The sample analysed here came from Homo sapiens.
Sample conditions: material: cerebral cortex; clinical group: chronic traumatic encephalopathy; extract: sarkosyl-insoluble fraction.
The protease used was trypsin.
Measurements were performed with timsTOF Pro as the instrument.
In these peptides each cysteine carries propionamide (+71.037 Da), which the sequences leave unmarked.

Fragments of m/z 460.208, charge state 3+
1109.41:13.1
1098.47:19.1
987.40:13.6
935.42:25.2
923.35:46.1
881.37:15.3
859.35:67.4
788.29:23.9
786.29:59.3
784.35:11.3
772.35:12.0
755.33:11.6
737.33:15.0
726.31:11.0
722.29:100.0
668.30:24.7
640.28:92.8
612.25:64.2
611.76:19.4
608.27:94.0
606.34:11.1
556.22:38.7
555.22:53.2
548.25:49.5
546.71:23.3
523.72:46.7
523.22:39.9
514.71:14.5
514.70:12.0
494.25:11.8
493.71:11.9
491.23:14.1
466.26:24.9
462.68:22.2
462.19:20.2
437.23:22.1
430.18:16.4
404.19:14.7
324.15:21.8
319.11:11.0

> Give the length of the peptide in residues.
Number of residues: 11.

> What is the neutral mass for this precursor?
1377.602 Da, where the mass equals 3 times (m/z − 1.00728).

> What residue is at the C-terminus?
The residue is lysine (K).

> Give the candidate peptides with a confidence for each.
VGIWHCGSCM[+15.9949]K, probability 0.99

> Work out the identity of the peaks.
722.29,y6-CH4SO
608.27,y10-CH4SO++
640.28,y10++
859.35,y7-CH4SO
612.25,y5
786.29,y6
555.22,y4
548.25,y5-CH4SO
923.35,y7
546.71,y8-NH3++
437.23,int IWH
462.19,y7++
611.76,y9++
430.18,y7-CH4SO++
404.19,y3-CH4SO
491.23,y4-CH4SO
494.25,int GIWH